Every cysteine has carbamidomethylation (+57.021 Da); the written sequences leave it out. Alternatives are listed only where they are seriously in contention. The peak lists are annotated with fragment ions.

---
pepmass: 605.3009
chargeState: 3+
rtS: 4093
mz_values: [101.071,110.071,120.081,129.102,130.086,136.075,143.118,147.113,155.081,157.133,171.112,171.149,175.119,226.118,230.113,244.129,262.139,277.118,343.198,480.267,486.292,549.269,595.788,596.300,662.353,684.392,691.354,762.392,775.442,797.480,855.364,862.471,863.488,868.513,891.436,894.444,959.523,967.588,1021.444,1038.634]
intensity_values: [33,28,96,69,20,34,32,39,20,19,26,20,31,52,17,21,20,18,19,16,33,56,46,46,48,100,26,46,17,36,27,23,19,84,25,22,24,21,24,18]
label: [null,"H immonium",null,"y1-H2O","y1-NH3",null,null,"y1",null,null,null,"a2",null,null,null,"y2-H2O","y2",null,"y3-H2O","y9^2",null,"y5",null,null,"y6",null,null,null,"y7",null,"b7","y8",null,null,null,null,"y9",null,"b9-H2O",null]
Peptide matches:
1. VVEHECTPSILGMVDK, 0.90
Mods: only the fixed ones
Chemical formula: C77H128N20O26S2
Intensity explained: 34%
Cleavages seen: 7 of 15
From protein: Large ribosomal subunit protein uL30 (rpmD, A0A139L2S0)
Protein positions: 45-60
Protein's organism: Bacteroides intestinalis
Neutral mass: 1812.881 Da
Probable second peptide in the scan: ATAVALPTPEIK (2+), giving y4 486.292, y6 684.392, y7 797.480, y8 868.513

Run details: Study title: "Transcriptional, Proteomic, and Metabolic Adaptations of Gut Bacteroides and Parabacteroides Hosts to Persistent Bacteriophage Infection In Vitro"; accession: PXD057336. Protein digestion was performed with trypsin. Acquisition details: instrument Orbitrap Exploris 480, fragmentation HCD.